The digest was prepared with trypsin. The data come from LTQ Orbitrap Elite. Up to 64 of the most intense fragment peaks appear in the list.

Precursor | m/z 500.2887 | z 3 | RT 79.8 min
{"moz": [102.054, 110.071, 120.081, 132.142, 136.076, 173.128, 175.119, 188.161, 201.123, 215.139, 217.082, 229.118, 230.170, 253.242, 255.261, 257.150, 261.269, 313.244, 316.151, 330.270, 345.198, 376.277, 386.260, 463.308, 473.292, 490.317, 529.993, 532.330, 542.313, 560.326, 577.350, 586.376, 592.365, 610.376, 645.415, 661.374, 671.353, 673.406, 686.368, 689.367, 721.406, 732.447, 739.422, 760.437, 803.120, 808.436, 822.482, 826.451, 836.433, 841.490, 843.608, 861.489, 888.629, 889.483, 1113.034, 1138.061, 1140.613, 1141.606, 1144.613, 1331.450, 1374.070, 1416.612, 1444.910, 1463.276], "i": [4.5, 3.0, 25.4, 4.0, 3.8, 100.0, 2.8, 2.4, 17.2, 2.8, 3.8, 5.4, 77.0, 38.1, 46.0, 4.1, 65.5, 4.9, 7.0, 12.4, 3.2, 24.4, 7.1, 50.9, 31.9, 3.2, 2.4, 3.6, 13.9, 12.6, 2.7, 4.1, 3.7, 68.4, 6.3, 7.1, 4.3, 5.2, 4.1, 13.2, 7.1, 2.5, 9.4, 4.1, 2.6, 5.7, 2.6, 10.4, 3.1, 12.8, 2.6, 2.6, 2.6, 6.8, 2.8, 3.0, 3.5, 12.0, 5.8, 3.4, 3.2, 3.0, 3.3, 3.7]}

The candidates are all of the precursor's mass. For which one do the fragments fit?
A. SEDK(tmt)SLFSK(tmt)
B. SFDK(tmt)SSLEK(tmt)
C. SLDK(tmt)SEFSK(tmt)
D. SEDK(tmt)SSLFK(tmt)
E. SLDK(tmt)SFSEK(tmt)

Answer: C
The counts of b and y ions that match are 6 for A, 1 for B, 11 for C, 3 for D and 8 for E.

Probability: 0.99
Fragment matches:
y1 376.277
y2 463.308
y3 610.376
y4 739.422
y5 826.451
y6++ 592.365
b2 201.123
b3 316.151
b4 673.406
b5 760.437
b6 889.483
y4-H2O 721.406
y5-H2O 808.436
a2 173.128
a4 645.415
a5 732.447
a6 861.489
SE internal 217.082
LD internal 229.118
DK(tmt) internal 473.292
DK(tmt)S-H2O internal 542.313
DK(tmt)S internal 560.326
LDK(tmt) internal 586.376
DK(tmt)SE internal 689.367
Imm-E 102.054
Imm-F 120.081
whole tag 230.170